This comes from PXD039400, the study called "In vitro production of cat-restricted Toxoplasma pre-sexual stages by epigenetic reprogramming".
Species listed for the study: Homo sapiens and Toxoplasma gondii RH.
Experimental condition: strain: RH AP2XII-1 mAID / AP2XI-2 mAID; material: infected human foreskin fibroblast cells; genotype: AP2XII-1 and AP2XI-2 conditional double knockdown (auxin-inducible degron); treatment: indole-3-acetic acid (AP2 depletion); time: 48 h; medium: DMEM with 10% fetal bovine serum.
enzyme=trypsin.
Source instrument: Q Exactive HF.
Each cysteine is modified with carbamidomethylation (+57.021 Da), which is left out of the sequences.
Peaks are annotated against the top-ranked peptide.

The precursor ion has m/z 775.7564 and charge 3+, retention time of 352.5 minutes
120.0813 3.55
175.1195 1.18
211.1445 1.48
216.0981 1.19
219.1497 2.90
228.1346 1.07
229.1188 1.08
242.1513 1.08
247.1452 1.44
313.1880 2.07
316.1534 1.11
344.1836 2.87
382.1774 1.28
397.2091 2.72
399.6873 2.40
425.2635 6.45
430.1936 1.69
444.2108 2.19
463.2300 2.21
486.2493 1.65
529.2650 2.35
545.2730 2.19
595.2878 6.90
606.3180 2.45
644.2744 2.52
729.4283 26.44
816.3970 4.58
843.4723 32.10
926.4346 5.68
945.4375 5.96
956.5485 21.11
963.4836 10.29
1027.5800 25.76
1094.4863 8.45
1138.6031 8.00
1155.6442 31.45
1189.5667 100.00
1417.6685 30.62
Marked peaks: 175.1195 -> y1 | 729.4283 -> y7 | 843.4723 -> y8 | 956.5485 -> y9 | 1027.5800 -> y10 | 1155.6442 -> y11 | 216.0981 -> b2 | 444.2108 -> b4 | 926.4346 -> b9-18 | 228.1346 -> int(LN) | 229.1188 -> int(EV) | 242.1513 -> int(QL) | 313.1880 -> int(LQA) | 316.1534 -> int(SEV)
ID: QSEVEAATQLLQALNPVASLSR [90%]
Elemental formula: C99H169N29O35
Precursor mass error: +5.9 ppm
Intensity explained: 42%
Bond coverage: 8 of 21
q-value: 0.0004
Neutral mass: 2324.247 Da
Stretches of unproven order: Q1-S2, E3-V4, E5-L11, P16-S21